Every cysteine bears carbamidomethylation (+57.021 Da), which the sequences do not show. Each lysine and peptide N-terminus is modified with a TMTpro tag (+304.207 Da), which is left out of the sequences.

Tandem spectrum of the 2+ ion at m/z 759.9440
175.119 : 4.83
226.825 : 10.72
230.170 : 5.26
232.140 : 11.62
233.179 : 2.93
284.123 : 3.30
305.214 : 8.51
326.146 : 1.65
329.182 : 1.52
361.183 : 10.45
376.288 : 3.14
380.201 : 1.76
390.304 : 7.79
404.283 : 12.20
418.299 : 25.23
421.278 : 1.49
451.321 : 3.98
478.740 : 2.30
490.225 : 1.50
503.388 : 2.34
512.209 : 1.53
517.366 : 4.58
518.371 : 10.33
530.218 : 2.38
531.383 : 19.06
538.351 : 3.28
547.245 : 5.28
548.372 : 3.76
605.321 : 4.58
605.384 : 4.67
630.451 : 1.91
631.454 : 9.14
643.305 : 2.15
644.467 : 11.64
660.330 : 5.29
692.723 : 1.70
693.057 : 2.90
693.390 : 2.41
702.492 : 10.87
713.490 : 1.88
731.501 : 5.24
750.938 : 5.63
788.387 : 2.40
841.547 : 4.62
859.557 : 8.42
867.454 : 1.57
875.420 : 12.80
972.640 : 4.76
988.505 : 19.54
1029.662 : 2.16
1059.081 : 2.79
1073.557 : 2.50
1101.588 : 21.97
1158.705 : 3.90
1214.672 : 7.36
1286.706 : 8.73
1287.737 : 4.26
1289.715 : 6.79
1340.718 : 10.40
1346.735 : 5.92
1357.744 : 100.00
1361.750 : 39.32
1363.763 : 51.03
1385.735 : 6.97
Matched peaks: 175.119 is y1 +R; 232.140 is y2 +G; 361.183 is y3 +E; 490.225 is y4 +E; 547.245 is y5 +G; 660.330 is y6 +L; 788.387 is y7 +Q; 875.420 is y8 +S; 988.505 is y9 +L; 1101.588 is y10 +I; 418.299 is b1 +L; 531.383 is b2 +I; 644.467 is b3 +L; 731.501 is b4 +S; 859.557 is b5 +Q; 972.640 is b6 +L; 1029.662 is b7 +G; 1158.705 is b8 +E; 1287.737 is b9 +E; 530.218 is y5-NH3; 643.305 is y6-NH3; 713.490 is b4-H2O; 841.547 is b5-H2O; 390.304 is a1; 503.388 is a2; 750.938 is precursor-H2O(2+); 329.182 is internal LSQ; 305.214 is cleaved tag
Putative IDs:
1) LILSQLGEEGR | 0.99
PTMs: only the fixed ones; Monoisotopic mass: 1517.8738 Da; Matched intensity: 38%; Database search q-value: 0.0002; Neutral mass: 1517.873 Da

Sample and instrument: Digestion was done with trypsin. Run on Orbitrap Fusion Lumos.